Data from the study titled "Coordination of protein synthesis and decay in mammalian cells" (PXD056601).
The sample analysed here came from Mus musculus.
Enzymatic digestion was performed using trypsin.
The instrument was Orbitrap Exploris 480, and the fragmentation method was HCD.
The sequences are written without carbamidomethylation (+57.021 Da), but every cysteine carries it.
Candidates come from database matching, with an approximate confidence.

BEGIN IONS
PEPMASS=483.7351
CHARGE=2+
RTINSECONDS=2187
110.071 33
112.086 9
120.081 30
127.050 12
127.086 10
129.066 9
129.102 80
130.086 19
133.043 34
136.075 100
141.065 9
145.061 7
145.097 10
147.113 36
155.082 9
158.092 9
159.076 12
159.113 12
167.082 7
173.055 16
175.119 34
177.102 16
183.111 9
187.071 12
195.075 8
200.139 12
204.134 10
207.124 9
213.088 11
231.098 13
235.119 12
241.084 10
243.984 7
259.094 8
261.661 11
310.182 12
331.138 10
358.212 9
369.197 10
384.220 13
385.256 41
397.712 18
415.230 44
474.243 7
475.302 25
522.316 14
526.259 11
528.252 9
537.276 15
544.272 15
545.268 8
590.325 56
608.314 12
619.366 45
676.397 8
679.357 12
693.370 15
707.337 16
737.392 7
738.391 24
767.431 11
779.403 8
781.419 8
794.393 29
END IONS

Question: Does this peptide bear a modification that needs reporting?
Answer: None.

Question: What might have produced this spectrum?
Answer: ATDAAYQAR
Probability: 95%

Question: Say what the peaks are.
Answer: imm R-17 (112.086); imm Y (136.075); a2 (145.097); b2-18 (155.082); y1-17 (158.092); y1 (175.119); y4 (537.276); y5 (608.314); y6 (679.357)

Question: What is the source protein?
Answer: Bromodomain-containing protein 8 (Brd8, Q8R3B7), residues 162 to 170.

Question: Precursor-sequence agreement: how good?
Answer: The calculated m/z comes out at 483.7356, for an error of -1.0 ppm.